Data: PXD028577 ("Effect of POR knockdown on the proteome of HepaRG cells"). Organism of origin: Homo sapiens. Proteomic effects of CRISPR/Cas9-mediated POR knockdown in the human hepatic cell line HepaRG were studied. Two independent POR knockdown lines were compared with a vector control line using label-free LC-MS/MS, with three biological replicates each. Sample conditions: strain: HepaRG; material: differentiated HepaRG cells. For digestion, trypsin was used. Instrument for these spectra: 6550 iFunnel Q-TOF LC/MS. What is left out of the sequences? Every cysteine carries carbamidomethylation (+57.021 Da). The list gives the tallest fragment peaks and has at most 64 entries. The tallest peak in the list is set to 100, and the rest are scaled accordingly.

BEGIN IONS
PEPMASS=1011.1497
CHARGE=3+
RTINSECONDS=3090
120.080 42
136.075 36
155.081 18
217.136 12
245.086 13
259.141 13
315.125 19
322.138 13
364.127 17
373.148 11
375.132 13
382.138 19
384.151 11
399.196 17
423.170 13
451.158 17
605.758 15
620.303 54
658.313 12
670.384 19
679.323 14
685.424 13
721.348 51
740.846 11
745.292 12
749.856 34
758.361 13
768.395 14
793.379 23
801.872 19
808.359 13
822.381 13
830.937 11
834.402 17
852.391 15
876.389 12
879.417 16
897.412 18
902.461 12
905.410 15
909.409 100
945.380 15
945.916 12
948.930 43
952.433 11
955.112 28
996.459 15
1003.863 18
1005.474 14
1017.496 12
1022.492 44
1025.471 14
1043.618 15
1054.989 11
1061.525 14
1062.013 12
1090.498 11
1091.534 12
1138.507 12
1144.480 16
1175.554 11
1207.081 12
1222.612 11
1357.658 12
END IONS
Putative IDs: {"GVFHGIENFINEASYMSILGMTPGFGDK": "probable, 90%"}
Mods: none
Monoisotopic mass: 3030.4256 Da
Error: +0.6 ppm
Share of listed intensity explained: 48%
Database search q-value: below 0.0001
Observed mass: 3030.427 Da
Stretches of unproven order: G1-E12, A13-S14, Y15-M16, P23-K28
Fragment annotation:
y9 909.409
y6 620.303
y7 721.348
y10 1022.492
b17++ 948.930
imm(F) 120.080
imm(Y) 136.075
b14-NH3++ 749.856
y15-H2O++ 793.379
internal PG 155.081
b16++ 905.410
y8 852.391
b18-H2O++ 996.459
b12++ 679.323
b18++ 1005.474
b14++ 758.361
internal ASY 322.138
b12 1357.658
b19++ 1062.013
y12 1222.612